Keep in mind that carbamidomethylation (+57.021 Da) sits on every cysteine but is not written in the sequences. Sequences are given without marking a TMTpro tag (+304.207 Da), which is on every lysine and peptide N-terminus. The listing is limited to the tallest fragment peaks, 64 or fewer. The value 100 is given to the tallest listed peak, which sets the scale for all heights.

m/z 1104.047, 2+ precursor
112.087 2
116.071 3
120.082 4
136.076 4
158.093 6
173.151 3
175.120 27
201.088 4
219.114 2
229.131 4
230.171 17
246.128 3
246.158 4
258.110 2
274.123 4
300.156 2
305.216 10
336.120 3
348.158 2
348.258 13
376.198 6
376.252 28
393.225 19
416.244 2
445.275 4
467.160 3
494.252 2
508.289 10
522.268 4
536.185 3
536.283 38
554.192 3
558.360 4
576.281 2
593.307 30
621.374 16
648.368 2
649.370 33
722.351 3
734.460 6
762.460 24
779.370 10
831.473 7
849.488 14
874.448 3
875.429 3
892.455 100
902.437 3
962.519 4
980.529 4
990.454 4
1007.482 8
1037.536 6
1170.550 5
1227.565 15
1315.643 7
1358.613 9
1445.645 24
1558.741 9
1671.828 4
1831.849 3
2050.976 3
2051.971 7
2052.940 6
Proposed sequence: ACLISMGYDLGEAEFAR
Match probability: 0.99
PTMs: only the fixed ones
Calculated mass: 2206.0723 Da
Explained intensity: 90%
Bonds covered: 16 of 16
Protein match: Alpha-actinin-2 (Actn2, Q9JI91)
Organism: Mus musculus
Order taken from the database: none
Ions assigned:
  112.087 imm. R-17
  120.082 imm. F
  136.076 imm. Y
  158.093 y1-17
  175.120 y1
  201.088 EA internal
  219.114 FA internal
  229.131 y2-17
  246.128 CL-28 internal
  246.158 y2
  258.110 GEA internal
  274.123 CL internal
  300.156 LGE internal
  305.216 intact tag
  336.120 GYD internal
  348.158 AEF internal
  348.258 a1
  376.198 y3-17
  376.252 b1
  393.225 y3
  467.160 MGYD internal
  508.289 a2
  522.268 y4
  536.283 b2
  576.281 y5-17
  593.307 y5
  621.374 a3
  649.370 b3
  722.351 y6
  734.460 a4
  762.460 b4
  779.370 y7
  831.473 b5-18
  849.488 b5
  874.448 y8-18
  875.429 y8-17
  892.455 y8
  962.519 b6-18
  980.529 b6
  990.454 y9-17
  1007.482 y9
  1037.536 b7
  1170.550 y10
  1227.565 y11
  1315.643 b9
  1358.613 y12
  1445.645 y13
  1558.741 y14
  1671.828 y15
  1831.849 y16

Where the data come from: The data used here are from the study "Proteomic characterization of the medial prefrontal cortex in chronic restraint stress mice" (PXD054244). The origin of the sample is Mus musculus. Conditions of this sample: material: medial prefrontal cortex. Digestion of the proteins employed trypsin. The peptides were measured on Orbitrap Fusion Lumos.